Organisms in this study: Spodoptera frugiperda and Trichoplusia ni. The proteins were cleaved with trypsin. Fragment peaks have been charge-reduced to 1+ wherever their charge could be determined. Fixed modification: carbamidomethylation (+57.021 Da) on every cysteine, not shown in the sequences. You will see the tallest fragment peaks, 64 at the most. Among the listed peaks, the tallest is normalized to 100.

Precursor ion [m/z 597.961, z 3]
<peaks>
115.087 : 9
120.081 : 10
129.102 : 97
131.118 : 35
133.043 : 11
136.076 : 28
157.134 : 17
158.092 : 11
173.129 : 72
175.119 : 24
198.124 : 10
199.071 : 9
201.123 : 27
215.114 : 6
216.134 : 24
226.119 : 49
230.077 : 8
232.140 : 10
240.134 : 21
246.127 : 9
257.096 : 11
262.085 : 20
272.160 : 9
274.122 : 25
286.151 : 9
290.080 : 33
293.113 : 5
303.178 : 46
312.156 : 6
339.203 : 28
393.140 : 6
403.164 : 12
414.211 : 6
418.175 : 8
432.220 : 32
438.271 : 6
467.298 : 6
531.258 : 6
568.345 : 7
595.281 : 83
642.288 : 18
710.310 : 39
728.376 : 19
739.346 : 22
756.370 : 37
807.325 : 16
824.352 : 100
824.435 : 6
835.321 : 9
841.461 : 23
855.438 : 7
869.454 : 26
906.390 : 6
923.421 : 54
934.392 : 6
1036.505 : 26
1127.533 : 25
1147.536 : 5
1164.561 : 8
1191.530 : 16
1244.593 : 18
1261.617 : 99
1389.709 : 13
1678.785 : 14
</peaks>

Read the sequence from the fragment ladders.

Given a precursor m/z of 597.961 and a charge of 3+, the neutral mass equals 1790.861 Da.

The y ladder begins at 19.018 (water plus a proton) and is read from the C-terminus:
y1 175.119: +156.101 = R
y2 232.140: +57.021 = G
y3 303.178: +71.038 = A
y4 432.220: +129.042 = E
y5 595.281: +163.061 = Y
y6 710.310: +115.029 = D
y7 824.352: +114.042 = N
y8 923.421: +99.069 = V
y9 1036.505: +113.084 = L/I
y10 1164.561: +128.056 = Q
y11 1261.617: +97.056 = P
y12 1389.709: +128.092 = K
y14 1678.785: +289.076 = possibly C(+57.02) + E
Remaining mass between the last y ion and MH+: 113.08 = L/I

b ions read from the N-terminal end; the starting point is a proton (1.007):
b2 274.122: +273.115 = possibly C(+57.02) + L/I, or S + W
b3 403.164: +129.042 = E
b4 531.258: +128.094 = K
b6 756.370: +225.112 = possibly P + Q
b7 869.454: +113.084 = L/I

Joining the ladders at b 274.122 and y 1678.785: 160.03 = C(+57.02)

The peptide that matches is ICEKPQIVNDYEAGR, with a calculated mass of 1790.862 Da. Note that the steps do not separate L from I.

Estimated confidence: confident, 99%
Peak labels: [(133.043, "C(cam) immonium"), (136.076, "Y immonium"), (158.092, "y1-17"), (175.119, "y1"), (198.124, "PQ-28 internal"), (215.114, "y2-17"), (226.119, "PQ internal"), (230.077, "ND internal"), (232.140, "y2"), (246.127, "a2"), (262.085, "CE-28 internal"), (274.122, "b2"), (286.151, "y3-17"), (290.080, "CE internal"), (293.113, "YE internal"), (303.178, "y3"), (339.203, "PQI internal"), (393.140, "NDY internal"), (403.164, "b3"), (414.211, "y4-18"), (418.175, "CEK internal"), (432.220, "y4"), (438.271, "PQIV internal"), (467.298, "KPQI internal"), (531.258, "b4"), (595.281, "y5"), (710.310, "y6"), (728.376, "a6"), (739.346, "b6-17"), (756.370, "b6"), (807.325, "y7-17"), (824.352, "y7"), (841.461, "a7"), (869.454, "b7"), (906.390, "y8-17"), (923.421, "y8"), (1036.505, "y9"), (1147.536, "y10-17"), (1164.561, "y10"), (1244.593, "y11-17"), (1261.617, "y11"), (1389.709, "y12"), (1678.785, "y14")]